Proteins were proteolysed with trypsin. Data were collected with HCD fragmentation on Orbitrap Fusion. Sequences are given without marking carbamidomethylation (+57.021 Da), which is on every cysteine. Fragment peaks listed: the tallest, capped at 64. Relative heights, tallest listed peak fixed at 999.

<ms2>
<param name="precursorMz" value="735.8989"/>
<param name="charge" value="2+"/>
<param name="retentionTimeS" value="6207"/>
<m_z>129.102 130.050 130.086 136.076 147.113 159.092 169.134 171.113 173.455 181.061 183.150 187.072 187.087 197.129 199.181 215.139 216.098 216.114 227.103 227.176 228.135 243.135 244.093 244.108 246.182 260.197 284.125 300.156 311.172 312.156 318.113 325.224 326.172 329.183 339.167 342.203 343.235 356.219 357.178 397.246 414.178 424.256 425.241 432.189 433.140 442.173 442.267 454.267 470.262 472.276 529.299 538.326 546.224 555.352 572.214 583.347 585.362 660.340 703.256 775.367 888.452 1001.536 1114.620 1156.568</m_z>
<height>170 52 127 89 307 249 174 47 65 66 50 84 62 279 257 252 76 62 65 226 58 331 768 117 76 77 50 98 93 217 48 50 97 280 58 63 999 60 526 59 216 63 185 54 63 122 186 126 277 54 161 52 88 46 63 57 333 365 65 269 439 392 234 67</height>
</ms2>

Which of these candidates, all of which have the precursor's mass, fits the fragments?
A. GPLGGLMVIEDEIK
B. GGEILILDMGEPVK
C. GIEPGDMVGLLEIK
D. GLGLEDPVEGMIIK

Choice B, GGEILILDMGEPVK. Ion matches (b and y): 2 for A, 14 for B, 4 for C and 6 for D.

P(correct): 99%
Fragment annotation: 343.235 y3, 244.093 b3, 357.178 b4, 888.452 y8, 1001.536 y9, 660.340 y6, 243.135 EI internal, 147.113 y1, 329.183 a4, 197.129 PV internal, 470.262 b5, 775.367 y7, 199.181 IL-28 internal, 215.139 EI-28 internal, 1114.620 y10, 227.176 IL internal, 442.267 a5, 169.134 PV-28 internal, 129.102 y1-18, 529.299 y5, 130.086 y1-17, 454.267 y4-18, 300.156 GEI internal, 326.172 EPV internal, 187.072 GE internal, 216.098 a3, 246.182 y2, 227.103 EP internal, 433.140 DMGE internal, 342.203 ILD internal, 356.219 EIL internal, 339.167 b4-18, 583.347 b6, 472.276 y4, 325.224 y3-18, 284.125 GEP internal, 318.113 MGE internal, 555.352 a6